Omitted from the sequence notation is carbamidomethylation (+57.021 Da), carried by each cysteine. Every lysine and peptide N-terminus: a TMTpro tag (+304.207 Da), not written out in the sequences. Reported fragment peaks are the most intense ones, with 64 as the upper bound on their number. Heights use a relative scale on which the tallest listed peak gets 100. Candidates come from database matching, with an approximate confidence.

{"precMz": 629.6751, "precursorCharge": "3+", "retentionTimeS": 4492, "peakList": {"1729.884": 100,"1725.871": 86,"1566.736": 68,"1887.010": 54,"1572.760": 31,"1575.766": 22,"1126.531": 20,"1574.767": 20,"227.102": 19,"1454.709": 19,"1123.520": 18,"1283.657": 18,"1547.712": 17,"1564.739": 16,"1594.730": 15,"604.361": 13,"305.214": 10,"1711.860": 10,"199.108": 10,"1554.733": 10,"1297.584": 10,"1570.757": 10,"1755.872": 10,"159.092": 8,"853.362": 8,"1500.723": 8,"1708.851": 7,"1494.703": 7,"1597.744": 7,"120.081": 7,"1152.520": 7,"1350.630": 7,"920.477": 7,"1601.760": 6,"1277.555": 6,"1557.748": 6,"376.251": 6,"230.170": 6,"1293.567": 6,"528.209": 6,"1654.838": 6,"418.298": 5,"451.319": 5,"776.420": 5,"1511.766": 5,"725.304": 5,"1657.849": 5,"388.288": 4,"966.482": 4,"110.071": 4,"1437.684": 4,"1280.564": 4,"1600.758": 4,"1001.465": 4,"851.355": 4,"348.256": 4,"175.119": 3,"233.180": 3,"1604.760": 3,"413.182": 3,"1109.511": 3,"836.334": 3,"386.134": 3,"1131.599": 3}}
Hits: no confident match

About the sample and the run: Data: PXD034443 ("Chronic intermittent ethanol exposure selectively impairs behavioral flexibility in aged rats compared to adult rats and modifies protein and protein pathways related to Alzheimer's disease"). The analysed material came from Rattus norvegicus. The proteins had been digested by trypsin. MS instrument: Q Exactive HF.